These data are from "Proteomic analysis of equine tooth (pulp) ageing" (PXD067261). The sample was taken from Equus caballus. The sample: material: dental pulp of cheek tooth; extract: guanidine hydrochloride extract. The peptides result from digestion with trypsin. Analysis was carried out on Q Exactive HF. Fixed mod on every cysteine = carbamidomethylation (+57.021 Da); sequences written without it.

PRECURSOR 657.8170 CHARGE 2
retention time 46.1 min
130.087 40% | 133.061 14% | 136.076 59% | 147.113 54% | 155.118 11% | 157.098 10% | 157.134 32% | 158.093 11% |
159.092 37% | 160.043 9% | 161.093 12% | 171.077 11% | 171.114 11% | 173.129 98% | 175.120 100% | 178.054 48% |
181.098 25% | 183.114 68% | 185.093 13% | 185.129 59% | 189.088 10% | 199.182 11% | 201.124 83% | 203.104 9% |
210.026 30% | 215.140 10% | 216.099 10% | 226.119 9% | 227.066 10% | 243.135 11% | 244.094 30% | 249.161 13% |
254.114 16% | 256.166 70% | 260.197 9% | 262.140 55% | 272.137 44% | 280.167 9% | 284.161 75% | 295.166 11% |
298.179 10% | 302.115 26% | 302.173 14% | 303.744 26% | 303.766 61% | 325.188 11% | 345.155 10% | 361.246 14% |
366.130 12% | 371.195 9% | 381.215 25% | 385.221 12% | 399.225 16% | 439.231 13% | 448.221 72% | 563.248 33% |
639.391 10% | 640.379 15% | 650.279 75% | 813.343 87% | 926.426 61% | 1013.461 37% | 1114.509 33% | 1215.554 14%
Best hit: VTTSLYSDWDK (confident)
Bond coverage: 10 of 10 | Protein: Methanethiol oxidase (SELENBP1, F7CI32) | Species: Equus caballus | Order not shown by the fragments: none
Interpreted peaks:
- y1-NH3, 130.087
- Imm-Y, 136.076
- y1, 147.113
- Imm-W, 159.092
- int TS-CO, 161.093
- int TS-H2O, 171.077
- a2, 173.129
- b2-H2O, 183.114
- int TT-H2O, 185.093
- int TS, 189.088
- b2, 201.124
- int TT, 203.104
- y2, 262.140
- b3-H2O, 284.161
- int DW, 302.115
- b3, 302.173
- int YSD, 366.130
- b4-H2O, 371.195
- y3, 448.221
- y4, 563.248
- y5, 650.279
- y6, 813.343
- y7, 926.426
- y8, 1013.461
- y9, 1114.509
- y10, 1215.554